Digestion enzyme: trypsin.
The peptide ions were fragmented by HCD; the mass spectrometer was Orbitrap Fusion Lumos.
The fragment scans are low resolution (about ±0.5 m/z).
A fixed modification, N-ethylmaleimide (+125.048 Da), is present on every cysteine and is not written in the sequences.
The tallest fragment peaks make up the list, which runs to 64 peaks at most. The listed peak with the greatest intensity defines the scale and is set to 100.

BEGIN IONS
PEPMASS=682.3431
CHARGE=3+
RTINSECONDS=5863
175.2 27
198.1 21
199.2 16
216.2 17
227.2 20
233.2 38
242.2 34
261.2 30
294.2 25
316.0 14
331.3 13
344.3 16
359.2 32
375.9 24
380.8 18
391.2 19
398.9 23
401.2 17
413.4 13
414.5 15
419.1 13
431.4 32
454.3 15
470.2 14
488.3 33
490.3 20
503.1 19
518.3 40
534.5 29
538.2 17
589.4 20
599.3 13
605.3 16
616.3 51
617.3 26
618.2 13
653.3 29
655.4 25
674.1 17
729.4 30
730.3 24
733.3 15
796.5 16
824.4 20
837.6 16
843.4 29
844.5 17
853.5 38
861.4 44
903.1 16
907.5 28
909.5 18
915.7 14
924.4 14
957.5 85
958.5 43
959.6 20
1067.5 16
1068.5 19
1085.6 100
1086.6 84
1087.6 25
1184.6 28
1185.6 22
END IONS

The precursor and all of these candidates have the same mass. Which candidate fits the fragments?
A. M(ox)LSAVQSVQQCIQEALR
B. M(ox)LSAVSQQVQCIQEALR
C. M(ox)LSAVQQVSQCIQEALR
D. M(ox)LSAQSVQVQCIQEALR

M(ox)LSAVSQQVQCIQEALR (B). b and y ion matches: 11 for A, 14 for B, 10 for C and 12 for D.

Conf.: 99%
What each peak is: {"175.2": "y1", "233.2": "a2", "261.2": "b2", "359.2": "y3", "391.2": "a4", "401.2": "b4-H2O", "419.1": "b4", "431.4": "b8^2+", "488.3": "y4", "490.3": "a5", "518.3": "b5", "605.3": "b6", "616.3": "y5", "617.3": "y5 isotope", "729.4": "y6", "733.3": "b7", "843.4": "b8-H2O", "844.5": "b8-H2O isotope", "861.4": "b8", "957.5": "y7", "958.5": "y7 isotope", "1067.5": "y8-H2O", "1068.5": "y8-NH3", "1085.6": "y8", "1086.6": "y8 isotope", "1184.6": "y9", "1185.6": "y9 isotope"}